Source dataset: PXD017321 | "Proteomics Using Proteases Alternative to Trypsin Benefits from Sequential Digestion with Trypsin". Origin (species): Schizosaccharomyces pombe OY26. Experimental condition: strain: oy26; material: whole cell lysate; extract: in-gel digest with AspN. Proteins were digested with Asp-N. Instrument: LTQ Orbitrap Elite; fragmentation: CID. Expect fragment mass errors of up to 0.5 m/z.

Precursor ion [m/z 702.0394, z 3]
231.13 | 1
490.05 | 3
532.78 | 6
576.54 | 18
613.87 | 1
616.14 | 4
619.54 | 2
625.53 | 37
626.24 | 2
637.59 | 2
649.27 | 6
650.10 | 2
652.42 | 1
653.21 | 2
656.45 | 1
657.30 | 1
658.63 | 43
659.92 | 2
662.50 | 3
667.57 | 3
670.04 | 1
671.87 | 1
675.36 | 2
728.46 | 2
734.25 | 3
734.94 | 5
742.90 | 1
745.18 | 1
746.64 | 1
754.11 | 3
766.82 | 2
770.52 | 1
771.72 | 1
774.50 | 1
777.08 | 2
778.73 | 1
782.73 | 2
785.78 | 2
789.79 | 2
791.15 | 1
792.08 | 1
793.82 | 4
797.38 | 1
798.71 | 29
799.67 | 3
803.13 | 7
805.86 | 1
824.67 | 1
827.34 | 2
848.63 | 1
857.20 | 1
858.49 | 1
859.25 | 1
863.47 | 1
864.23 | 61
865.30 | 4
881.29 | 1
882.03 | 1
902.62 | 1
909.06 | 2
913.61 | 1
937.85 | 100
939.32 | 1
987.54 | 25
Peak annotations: b11²⁺ 649.27, b13²⁺ +AV 734.25, b14²⁺ +Q 798.71, b15²⁺ +M 864.23, b16²⁺ +F 937.85, b16³⁺ 625.53, b17³⁺ +V 658.63, b5-H2O 626.24, b15³⁺ or y15-H2O³⁺ 576.54
Match: DMIQRRALPTDAVQMFVL (confidence 90%)
Modified residues: none; Backbone bonds with an ion: 6 of 17; Protein: ATP-dependent RNA helicase eIF4A (tif1, P47943); Position in protein: 150-167; Taxon: Schizosaccharomyces pombe